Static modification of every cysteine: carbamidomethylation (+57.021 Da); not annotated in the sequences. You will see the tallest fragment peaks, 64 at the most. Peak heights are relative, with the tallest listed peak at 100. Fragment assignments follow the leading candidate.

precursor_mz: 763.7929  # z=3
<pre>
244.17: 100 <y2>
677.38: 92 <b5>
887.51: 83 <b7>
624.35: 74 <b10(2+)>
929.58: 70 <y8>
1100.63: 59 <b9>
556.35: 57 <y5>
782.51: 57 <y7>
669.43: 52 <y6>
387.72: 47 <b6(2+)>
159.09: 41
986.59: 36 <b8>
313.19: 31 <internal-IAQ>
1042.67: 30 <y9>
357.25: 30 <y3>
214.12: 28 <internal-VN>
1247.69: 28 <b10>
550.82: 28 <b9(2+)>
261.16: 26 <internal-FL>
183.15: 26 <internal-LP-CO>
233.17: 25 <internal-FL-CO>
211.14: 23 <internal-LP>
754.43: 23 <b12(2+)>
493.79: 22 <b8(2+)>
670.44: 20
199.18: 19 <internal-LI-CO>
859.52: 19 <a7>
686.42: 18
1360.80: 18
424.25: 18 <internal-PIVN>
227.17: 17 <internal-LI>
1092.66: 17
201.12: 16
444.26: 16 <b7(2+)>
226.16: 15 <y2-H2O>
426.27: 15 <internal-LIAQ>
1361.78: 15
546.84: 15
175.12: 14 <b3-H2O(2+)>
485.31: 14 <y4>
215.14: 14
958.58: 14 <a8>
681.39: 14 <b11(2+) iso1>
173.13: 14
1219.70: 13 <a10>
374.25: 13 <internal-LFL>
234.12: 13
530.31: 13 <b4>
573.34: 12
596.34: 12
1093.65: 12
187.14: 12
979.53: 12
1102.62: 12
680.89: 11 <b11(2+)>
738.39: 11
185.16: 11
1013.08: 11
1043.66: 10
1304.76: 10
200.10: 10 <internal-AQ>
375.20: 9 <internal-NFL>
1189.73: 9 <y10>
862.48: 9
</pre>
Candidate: RLPYFPIVNFLFLIAQLPK
Confidence: confident
Other possibilities: none found
Modifications: none | Calculated monoisotopic mass: 2288.3449 Da | Explained intensity: 80% | Cleavages seen: 14 of 18 | Source protein: WASH complex subunit 5 (Washc5, Q8C2E7) | Position in protein: 1035-1053 | Protein's organism: Mus musculus | Measured neutral mass: 2288.357 Da | Stretches of unproven order: R1-Y4, P18-K19

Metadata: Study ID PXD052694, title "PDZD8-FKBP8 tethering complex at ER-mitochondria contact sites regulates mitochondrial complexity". The material is from Mus musculus. The peptides result from digestion with trypsin. Note that the instrument was Q Exactive.